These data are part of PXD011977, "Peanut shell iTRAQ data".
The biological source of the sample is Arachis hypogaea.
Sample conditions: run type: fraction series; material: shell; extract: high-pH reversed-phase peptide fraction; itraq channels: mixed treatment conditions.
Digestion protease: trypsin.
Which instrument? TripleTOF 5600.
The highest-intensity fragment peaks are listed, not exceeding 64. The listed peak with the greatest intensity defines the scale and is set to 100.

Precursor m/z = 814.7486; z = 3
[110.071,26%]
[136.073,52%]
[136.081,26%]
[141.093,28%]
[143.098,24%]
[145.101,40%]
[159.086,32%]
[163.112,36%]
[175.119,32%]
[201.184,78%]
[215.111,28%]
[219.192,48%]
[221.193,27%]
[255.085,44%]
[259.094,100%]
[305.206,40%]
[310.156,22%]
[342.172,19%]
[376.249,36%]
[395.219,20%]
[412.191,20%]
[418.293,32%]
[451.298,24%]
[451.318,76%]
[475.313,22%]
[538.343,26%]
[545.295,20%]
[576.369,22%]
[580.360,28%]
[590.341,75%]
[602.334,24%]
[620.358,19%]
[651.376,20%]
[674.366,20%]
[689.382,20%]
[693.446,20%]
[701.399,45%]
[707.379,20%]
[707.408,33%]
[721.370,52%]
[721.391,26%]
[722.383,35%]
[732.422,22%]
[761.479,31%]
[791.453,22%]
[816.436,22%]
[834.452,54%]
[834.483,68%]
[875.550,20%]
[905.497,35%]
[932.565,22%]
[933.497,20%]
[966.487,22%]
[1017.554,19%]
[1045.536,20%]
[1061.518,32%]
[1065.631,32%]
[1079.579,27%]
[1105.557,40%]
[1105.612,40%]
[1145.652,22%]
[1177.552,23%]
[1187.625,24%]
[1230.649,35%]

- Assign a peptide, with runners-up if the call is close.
  [+304.2054]-AVDMLVGDIYGGMDYSK[+304.2054] (confidence 99%)

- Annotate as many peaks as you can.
  136.073 Imm-Y
376.249 b(1)
451.318 y(1)
475.313 b(2)
538.343 y(2)
590.341 b(3)
701.399 y(3)
721.391 b(4)
816.436 y(4)
834.483 b(5)
1061.518 y(7)

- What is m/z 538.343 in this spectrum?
  It is y(2) at m/z 538.343: the last 2 residues (SK), charge 1+.

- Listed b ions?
  b1, b2, b3, b4 and b5.

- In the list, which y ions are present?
  y1, y2, y3, y4 and y7.

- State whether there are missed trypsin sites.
  Count: 0.